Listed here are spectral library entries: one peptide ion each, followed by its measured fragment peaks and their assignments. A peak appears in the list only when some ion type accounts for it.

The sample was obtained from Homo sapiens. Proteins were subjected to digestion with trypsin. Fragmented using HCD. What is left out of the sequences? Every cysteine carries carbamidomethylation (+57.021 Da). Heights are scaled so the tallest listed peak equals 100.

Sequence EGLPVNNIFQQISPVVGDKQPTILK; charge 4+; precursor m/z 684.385
120.08 <100> [Imm-F]
129.10 <10> [y1-H2O]
147.11 <15> [y1]
169.13 <16> [int. PV-CO]
187.07 <15> [b2]
197.13 <28> [int. PV]
201.12 <11> [int. IS]
260.20 <12> [y2]
276.14 <17> [int. FQ]
282.15 <8> [b3-H2O]
300.16 <13> [b3]
311.17 <15> [int. PVN]
404.19 <9> [int. FQQ]
425.21 <14> [int. PVNN]
496.28 <10> [b5]
538.30 <43> [int. PVNNI]
571.38 <17> [y5]
647.89 <54> [y12(2+)]
691.41 <75> [y13(2+)]
707.34 <12> [b7-NH3]
724.36 <32> [b7]
747.95 <34> [y14(2+)]
803.47 <15> [y15-NH3(2+)]
811.97 <11> [y15(2+)]
812.47 <41> [y22(3+)]
820.42 <13> [b8-NH3]
837.45 <34> [b8]
867.50 <43> [y16-NH3(2+)]
949.54 <40> [y17(2+)]
999.59 <36> [y9]
1294.77 <42> [y12]
Certainty: confident, 99%

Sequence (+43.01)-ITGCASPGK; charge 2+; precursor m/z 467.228
129.10 <100> [a1]
130.09 <18> [y1-NH3]
133.04 <5> [Imm-C(cam)]
147.11 <28> [y1]
157.10 <28> [b1]
159.08 <4> [int. TG]
187.11 <5> [y2-NH3]
204.13 <9> [y2]
240.13 <3> [b2-H2O]
258.14 <4> [b2]
283.18 <5> [y3-H2O]
301.19 <60> [y3]
319.11 <3> [int. TGC]
388.22 <14> [y4]
459.25 <7> [y5]
619.28 <8> [y6]
676.31 <29> [y7]
759.34 <4> [y8-H2O]
777.36 <43> [y8]
787.34 <7> [b8]
Certainty: confident, 99%